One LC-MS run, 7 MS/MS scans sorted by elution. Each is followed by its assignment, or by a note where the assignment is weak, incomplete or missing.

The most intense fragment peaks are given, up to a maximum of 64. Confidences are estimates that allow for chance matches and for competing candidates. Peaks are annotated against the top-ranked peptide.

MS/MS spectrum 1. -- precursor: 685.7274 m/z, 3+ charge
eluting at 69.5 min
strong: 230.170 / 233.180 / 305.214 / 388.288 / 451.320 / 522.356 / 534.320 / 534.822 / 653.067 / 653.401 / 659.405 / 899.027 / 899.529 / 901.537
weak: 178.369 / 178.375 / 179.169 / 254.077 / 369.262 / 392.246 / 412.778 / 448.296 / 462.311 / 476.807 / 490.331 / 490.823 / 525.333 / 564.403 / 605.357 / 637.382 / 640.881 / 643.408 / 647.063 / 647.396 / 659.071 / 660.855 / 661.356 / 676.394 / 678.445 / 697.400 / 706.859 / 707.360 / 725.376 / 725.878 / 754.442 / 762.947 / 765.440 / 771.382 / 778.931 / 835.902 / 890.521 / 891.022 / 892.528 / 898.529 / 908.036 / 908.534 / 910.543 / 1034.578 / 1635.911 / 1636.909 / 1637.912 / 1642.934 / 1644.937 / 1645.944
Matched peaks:
y1 +K(tmtpro): 451.32
y2 +I: 564.40
y3 +N: 678.45
y5 +TE: 908.53
b1 +(tmtpro)-S: 392.25
b2^2 +K(tmtpro): 412.78
b3^2 +V: 462.31
b4^2 +G: 490.82
y5-H2O: 890.52
y7-H3PO4: 1034.58
b5-H3PO4^2: 525.33
b8-H3PO4^2: 697.40
prec-H3PO4^3: 653.07
cleaved tag: 305.21
prec-H3PO4^3 M+1: 653.40
Top candidate: (tmtpro)-SK(tmtpro)VGS(ph)TENIK(tmtpro) [confident, 98%]
Formula: C68[13C]21H155N16[15N]6O29P; Calculated monoisotopic mass: 2054.1595 Da; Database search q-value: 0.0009; Source protein: Microtubule-associated protein 4 (Map4, P27546); Location: 910-919; Protein's organism: Mus musculus; Stretches of unproven order: T6-E7

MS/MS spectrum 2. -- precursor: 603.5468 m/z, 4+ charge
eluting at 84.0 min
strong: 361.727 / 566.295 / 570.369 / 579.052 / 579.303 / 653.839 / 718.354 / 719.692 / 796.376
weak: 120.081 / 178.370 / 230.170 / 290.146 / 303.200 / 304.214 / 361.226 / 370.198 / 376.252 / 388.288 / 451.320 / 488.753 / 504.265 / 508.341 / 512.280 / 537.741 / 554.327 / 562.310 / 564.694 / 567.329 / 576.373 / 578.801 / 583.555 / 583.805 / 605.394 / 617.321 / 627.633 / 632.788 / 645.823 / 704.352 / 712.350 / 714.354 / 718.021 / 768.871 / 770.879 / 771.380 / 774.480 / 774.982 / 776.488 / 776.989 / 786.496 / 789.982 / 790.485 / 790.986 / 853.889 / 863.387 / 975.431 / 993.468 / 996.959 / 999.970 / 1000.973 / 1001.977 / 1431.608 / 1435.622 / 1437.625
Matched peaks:
y1 +K(tmtpro): 451.32
y2^2 +R: 304.21
y3^2 +D: 361.73
y5^2 +WD: 512.28
y8^2 +PGE: 653.84
y11^3 +SFR: 566.30
b1 +(tmtpro)-A: 376.25
b4-H3PO4: 617.32
b5-H3PO4: 704.35
b7-H3PO4^2: 504.27
b10-H3PO4^2: 645.82
b12-H3PO4^2: 796.38
b13-H3PO4^2: 853.89
prec-H3PO4^4: 579.05
imm F: 120.08
prec-H3PO4^4 M+1: 579.30
Top candidate: (tmtpro)-AGS(ph)DSFRPGEWDDRK(tmtpro) [possible, 60%] / (tmtpro)-AGSDS(ph)FRPGEWDDRK(tmtpro) [possible, 40%]
Positional isomers that this scan does not fully resolve.
Source protein: Protein lifeguard 3 (Tmbim1, Q8BJZ3); Location: 77-91; Protein's organism: Mus musculus

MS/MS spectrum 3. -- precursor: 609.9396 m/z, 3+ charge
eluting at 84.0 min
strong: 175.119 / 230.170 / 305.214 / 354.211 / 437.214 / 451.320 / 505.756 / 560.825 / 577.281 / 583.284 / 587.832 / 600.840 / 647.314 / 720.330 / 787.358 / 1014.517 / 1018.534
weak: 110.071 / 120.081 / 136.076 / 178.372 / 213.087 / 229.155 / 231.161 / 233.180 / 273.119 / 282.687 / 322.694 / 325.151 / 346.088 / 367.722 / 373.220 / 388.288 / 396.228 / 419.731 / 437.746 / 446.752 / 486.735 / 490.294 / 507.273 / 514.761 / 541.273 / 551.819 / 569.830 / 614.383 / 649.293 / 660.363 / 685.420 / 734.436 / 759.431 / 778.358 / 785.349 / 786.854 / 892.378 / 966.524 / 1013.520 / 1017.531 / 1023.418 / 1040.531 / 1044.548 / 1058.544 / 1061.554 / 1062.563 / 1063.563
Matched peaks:
y1 +R: 175.12
y3 +FD: 437.21
y5 +PD: 649.29
y5^2: 325.15
y6 +A: 720.33
y8 +GD: 892.38
y9 +M: 1023.42
b1^2 +(tmtpro)-R: 231.16
y2-NH3: 273.12
b3-H3PO4^2: 354.21
b4-H3PO4^2: 419.73
b6-H3PO4^2: 505.76
b7-H3PO4^2: 541.27
b9-H3PO4^2: 647.31
b11-H3PO4^2: 778.36
prec-H3PO4^3: 577.28
PD internal: 213.09
imm F: 120.08
imm Y: 136.08
cleaved tag: 305.21
Top candidate: (tmtpro)-RYT(ph)MGDAPDFDR [confident, 99%]
Formula: C69[13C]7H116N19[15N]2O27PS; Calculated monoisotopic mass: 1826.7983 Da; Stretches of unproven order: Y2-T3, G5-D6, P8-D9, F10-D11

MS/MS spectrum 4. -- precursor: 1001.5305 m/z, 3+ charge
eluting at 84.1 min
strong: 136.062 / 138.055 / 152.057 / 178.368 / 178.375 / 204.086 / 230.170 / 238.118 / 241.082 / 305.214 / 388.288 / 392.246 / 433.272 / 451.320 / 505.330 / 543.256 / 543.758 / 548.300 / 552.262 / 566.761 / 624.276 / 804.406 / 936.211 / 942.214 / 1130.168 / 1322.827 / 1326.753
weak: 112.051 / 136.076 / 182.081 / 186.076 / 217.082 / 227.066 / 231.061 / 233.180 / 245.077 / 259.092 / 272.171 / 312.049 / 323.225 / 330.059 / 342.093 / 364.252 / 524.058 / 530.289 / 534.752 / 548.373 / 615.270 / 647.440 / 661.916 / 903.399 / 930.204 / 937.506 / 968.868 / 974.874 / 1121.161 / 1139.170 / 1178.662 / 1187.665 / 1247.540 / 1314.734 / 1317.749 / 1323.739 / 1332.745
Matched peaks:
y1 +K(tmtpro): 451.32
y6: 1322.83
y6^2: 661.92
b1 +(tmtpro)-S: 392.25
y15-H3PO4^2: 1130.17
b3-H3PO4: 548.30
a1: 364.25
prec-H3PO4^3: 968.87
cleaved tag: 305.21
Top candidate: (tmtpro)-SSS(ph)PVTELTARS(ph)PVK(tmtpro)QDK(tmtpro) [possible, 45%] / (tmtpro)-SSS(ph)PVT(ph)ELTARSPVK(tmtpro)QDK(tmtpro) [unlikely, 10%]
Positional isomers that this scan does not fully resolve.

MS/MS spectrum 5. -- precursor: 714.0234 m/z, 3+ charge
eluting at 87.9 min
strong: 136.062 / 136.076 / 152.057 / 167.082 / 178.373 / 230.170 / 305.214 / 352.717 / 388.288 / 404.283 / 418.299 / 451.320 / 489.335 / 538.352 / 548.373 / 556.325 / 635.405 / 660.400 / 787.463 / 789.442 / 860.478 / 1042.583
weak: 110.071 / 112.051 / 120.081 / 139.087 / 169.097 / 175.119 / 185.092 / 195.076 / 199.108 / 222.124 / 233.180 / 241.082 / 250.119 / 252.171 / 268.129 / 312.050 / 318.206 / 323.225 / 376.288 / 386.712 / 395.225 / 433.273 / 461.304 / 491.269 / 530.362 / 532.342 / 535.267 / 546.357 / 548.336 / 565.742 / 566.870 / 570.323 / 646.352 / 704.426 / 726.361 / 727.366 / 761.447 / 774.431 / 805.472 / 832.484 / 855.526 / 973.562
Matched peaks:
y1 +K(tmtpro): 451.32
y2 +S: 538.35
y3 +P: 635.41
y3^2: 318.21
b1 +(tmtpro)-L: 418.30
b2 +A: 489.34
b3 +G: 546.36
b4 +N: 660.40
b5 +E: 789.44
b6 +A: 860.48
b7 +L: 973.56
y4-H3PO4: 704.43
y4-H3PO4^2: 352.72
y5-H3PO4: 805.47
y7-H3PO4^2: 535.27
b8-H3PO4: 1042.58
a5: 761.45
a6: 832.48
cleaved tag: 305.21
Top candidate: (tmtpro)-LAGNEALS(ph)PTS(ph)PSK(tmtpro) [confident, 98%]
Formula: C74[13C]14H150N18[15N]4O34P2; Calculated monoisotopic mass: 2139.0511 Da; Source protein: Proline and serine-rich protein 2 (Proser2, Q8C5R2); Location: 213-226; Protein's organism: Mus musculus; Stretches of unproven order: S8-S11

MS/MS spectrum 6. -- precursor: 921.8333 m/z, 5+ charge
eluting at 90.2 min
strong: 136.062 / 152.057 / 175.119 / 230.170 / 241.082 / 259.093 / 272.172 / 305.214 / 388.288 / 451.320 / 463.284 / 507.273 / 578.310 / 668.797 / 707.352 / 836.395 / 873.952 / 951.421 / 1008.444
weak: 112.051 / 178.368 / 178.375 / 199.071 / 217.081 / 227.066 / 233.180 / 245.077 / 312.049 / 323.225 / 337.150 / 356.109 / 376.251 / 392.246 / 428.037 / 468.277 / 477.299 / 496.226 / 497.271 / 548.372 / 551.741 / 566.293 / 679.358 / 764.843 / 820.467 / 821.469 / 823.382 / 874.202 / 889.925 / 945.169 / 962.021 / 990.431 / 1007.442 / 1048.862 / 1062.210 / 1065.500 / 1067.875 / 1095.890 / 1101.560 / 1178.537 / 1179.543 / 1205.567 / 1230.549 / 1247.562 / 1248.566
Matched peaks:
y1 +R: 175.12
y2 +P: 272.17
y9: 1179.54
b1 +(tmtpro)-S: 392.25
b2 +D: 507.27
b3 +A: 578.31
b4 +E: 707.35
b5 +E: 836.40
b6 +D: 951.42
b7 +G: 1008.44
b7-H2O: 990.43
b10-H2O: 1247.56
a4: 679.36
cleaved tag: 305.21
Top candidate: (tmtpro)-SDAEEDGVTGSQDEEDS(ph)K(tmtpro)PK(tmtpro)AEEDEILNRS(ph)PR [unlikely, 35%] / (tmtpro)-SDAEEDGVTGS(ph)QDEEDSK(tmtpro)PK(tmtpro)AEEDEILNRS(ph)PR [unlikely, 25%] / (tmtpro)-SDAEEDGVT(ph)GSQDEEDSK(tmtpro)PK(tmtpro)AEEDEILNRS(ph)PR [unlikely, 25%]
Positional isomers that this scan does not fully resolve.
Source protein: Calnexin (Canx, P35564); Location: 553-584; Protein's organism: Mus musculus

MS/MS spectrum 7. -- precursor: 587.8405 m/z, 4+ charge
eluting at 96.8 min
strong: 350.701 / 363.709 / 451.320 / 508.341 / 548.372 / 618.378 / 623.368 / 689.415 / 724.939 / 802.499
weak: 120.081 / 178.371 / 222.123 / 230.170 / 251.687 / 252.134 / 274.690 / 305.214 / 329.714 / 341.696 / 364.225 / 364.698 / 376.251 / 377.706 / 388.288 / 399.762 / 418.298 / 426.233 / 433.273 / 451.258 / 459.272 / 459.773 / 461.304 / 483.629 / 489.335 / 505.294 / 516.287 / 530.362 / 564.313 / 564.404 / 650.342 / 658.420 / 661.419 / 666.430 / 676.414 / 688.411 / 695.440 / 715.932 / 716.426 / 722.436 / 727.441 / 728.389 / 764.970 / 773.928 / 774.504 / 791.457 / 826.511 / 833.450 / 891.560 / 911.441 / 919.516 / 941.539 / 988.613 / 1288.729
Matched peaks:
y1 +K(tmtpro): 451.32
y2 +G: 508.34
y3 +D: 623.37
y4 +V: 722.44
y8^2: 773.93
y8^3: 516.29
b1 +(tmtpro)-L: 418.30
b2 +A: 489.34
b3 +E: 618.38
b4 +A: 689.42
b5 +L: 802.50
b7^2 +PK(tmtpro): 666.43
y5-H3PO4: 791.46
y6-H3PO4: 919.52
y7-H3PO4^2: 676.41
y8-H3PO4^2: 724.94
b9-H3PO4^2: 764.97
a4: 661.42
a5: 774.50
PK(tmtpro) internal: 530.36
PK(tmtpro)Q internal: 658.42
cleaved tag: 305.21
Top candidate: (tmtpro)-LAEALPK(tmtpro)QS(ph)VDGK(tmtpro) [confident, 99%]
Formula: C83[13C]21H178N19[15N]6O32P; Calculated monoisotopic mass: 2347.3334 Da; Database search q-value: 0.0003; Source protein: Transcription factor BTF3 (Btf3, Q64152); Location: 163-175; Protein's organism: Mus musculus; Stretches of unproven order: P6-K7, Q8-S9

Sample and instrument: Species of origin: Mus musculus. Experimental condition: material: pancreas tissue; extract: phosphopeptide enrichment (Fe-NTA). The proteins underwent trypsin digestion. The fragmentation method was HCD, and the measurements were made on Orbitrap Fusion Lumos.